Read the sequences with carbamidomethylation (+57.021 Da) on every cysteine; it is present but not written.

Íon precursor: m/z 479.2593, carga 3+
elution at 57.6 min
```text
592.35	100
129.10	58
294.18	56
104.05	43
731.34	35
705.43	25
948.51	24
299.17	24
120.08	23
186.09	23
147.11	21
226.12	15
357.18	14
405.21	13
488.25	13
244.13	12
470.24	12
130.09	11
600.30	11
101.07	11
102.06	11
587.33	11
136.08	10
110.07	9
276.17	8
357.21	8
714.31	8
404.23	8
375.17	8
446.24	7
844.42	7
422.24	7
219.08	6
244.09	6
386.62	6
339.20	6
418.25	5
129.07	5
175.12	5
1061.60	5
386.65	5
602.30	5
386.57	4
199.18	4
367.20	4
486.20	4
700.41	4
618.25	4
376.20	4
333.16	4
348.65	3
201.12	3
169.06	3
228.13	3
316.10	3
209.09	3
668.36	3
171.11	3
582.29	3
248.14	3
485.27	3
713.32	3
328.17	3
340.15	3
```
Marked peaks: y1 +K at 147.11 | y2 +F at 294.18 | y3 +Q at 422.24 | y5 +LG at 592.35 | y6 +L at 705.43 | y8 +NE at 948.51 | y9 +I at 1061.60 | b3 +MDK at 375.17 | b4 +I at 488.25 | b5 +N at 602.30 | b6 +E at 731.34 | b7 +L at 844.42 | y1-18 at 129.10 | y1-17 at 130.09 | y2-18 at 276.17 | y3-18 at 404.23 | y3-17 at 405.21 | b4-18 at 470.24 | b6-18 at 713.32 | b6-17 at 714.31 | a2 at 219.08 | internal LG at 171.11 | internal GQ at 186.09 | internal IN at 228.13 | internal NE at 244.09 | internal DK at 244.13 | internal LGQ at 299.17 | internal GQF at 333.16 | internal INE at 357.18 | internal DKI at 357.21 | internal LGQF at 446.24 | internal KINE at 485.27 | immonium Q at 101.07 | immonium E at 102.06 | immonium M at 104.05 | immonium F at 120.08
Peptide matches:
#1 MDKINELLGQFK - good, 95%
Molecular formula: C64H106N16O19S; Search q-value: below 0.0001; Observed mass: 1434.756 Da

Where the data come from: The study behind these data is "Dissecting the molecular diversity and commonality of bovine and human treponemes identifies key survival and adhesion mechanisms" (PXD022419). Digestion: trypsin. Instrument for these spectra: Q Exactive.